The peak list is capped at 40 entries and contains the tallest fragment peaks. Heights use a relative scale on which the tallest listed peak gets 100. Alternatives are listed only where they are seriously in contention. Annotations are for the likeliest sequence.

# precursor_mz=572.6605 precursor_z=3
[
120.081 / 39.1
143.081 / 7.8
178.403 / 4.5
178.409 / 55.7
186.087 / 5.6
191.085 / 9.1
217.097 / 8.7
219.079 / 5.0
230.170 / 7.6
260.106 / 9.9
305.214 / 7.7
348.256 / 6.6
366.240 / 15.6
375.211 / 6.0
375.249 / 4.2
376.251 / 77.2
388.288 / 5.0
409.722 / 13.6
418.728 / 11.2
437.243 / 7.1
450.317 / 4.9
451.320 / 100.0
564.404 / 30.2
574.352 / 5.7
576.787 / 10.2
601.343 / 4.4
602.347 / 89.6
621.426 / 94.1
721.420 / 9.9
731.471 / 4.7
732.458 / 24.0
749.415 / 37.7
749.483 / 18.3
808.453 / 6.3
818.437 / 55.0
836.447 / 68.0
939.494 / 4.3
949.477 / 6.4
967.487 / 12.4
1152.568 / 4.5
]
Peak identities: y1+ 451.32; y2+ 564.40; y3+ 621.43; y4+ 749.48; y4++ 375.25; b1+ 376.25; b3+ 602.35; b4+ 749.42; b5+ 836.45; b6+ 967.49; b8+ 1152.57; y4-H2O+ 731.47; y4-NH3+ 732.46; b5-H2O+ 818.44; b6-H2O+ 949.48; a1+ 348.26; a3+ 574.35; a4+ 721.42; a5+ 808.45; a6+ 939.49; QG internal 186.09; SM-CO internal 191.09; SM internal 219.08; MQ internal 260.11; immonium F 120.08; tag ion 305.21
Peptide: [TMTpro]-APEFSMQGLK[TMTpro] (near certain, 99%)
Modified residues: a TMTpro tag on the N-terminus and a TMTpro tag on K10
Calculated monoisotopic mass: 1714.9573 Da
Error: +1.4 ppm
Intensity explained: 82%
Bonds covered: 8 of 9
Organism: Homo sapiens
Stretches of unproven order: P2-E3

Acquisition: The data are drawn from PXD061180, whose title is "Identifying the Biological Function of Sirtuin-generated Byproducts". Material from Homo sapiens was analysed. Experimental condition: strain: HCT116; material: cell lysate; extract: soluble fraction after 48-58 °C heat gradient; multiplexed treatments: water control, O-acetyl-ADP-ribose, ADP-ribose, nicotinamide, NAD, AMP (1 mM each). Protease for the digest: trypsin. Instrument: Orbitrap Fusion Lumos, HCD.